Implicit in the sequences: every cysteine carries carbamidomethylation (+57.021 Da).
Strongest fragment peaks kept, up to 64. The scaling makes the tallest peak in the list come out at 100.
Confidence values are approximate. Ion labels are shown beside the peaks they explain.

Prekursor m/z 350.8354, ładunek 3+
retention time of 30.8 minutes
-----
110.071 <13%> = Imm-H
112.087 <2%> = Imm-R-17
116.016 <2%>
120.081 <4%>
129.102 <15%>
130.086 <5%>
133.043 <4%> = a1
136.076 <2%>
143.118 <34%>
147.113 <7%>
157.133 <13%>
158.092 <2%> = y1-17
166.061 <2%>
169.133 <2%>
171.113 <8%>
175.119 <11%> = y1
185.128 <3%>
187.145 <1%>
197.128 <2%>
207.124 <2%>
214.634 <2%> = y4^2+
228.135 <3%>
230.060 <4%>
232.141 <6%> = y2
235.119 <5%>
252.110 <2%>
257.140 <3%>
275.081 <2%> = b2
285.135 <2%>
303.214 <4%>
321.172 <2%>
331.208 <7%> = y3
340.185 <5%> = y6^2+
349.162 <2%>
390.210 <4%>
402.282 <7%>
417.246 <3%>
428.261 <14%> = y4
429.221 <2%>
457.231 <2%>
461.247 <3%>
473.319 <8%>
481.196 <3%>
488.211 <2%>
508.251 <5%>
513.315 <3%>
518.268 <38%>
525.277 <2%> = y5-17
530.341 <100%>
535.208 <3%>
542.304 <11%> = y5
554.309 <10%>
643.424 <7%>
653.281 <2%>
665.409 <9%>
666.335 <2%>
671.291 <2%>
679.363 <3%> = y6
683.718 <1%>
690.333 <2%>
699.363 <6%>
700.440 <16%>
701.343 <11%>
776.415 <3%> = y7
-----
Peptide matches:
  CNPHNPVGR [confident]
Molecular formula: C42H67N17O13S | Monoisotopic mass: 1049.4825 Da | Mass error: +1.8 ppm | Matched intensity: 18% | Cleavages seen: 7 of 8 | Order not shown by the fragments: C1-N2

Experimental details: The proteins had been digested by trypsin. Instrument for these spectra: Orbitrap Exploris 480.